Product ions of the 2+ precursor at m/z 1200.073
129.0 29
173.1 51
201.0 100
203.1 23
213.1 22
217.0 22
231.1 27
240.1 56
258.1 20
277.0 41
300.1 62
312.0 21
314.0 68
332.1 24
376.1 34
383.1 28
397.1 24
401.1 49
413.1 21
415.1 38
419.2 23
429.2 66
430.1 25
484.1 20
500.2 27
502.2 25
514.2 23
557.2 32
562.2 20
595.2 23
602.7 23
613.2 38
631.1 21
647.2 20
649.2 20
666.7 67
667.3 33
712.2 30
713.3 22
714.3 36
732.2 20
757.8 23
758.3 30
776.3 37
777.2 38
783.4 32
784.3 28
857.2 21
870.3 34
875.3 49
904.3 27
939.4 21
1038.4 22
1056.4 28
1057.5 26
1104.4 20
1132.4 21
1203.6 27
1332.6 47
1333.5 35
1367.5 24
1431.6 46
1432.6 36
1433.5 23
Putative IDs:
1. SLVEKPESSVM[Oxidation]EVTSETTETVT	high, 99%
Modifications: oxidation on M11
Protein match: Large ribosomal subunit protein bL21 (rplU, Q10ZG6)
Residues: 115-136
Taxon: Trichodesmium erythraeum
Observed mass: 2398.131 Da
Residues the ladder does not order: S1-L2, P6-E7, S9-V10, T14-T22
Ions assigned: [(201.0, "b2"), (666.7, "b12++"), (429.2, "b4"), (300.1, "b3"), (173.1, "a2"), (1332.6, "b12"), (1431.6, "b13"), (1432.6, "b13 iso1"), (1333.5, "b12 iso1"), (870.3, "b8"), (783.4, "b7"), (557.2, "b5"), (1056.4, "b10"), (1203.6, "b11"), (430.1, "b4 iso1"), (1038.4, "b10-H2O"), (939.4, "b9-H2O")]

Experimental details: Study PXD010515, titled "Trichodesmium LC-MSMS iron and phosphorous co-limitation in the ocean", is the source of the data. The sample was taken from Trichodesmium erythraeum IMS101. Recorded for this sample: strain: IMS101. Cleaved with trypsin. Data acquired on Orbitrap Fusion. Fragment masses are of low resolution, good to about 0.5 m/z.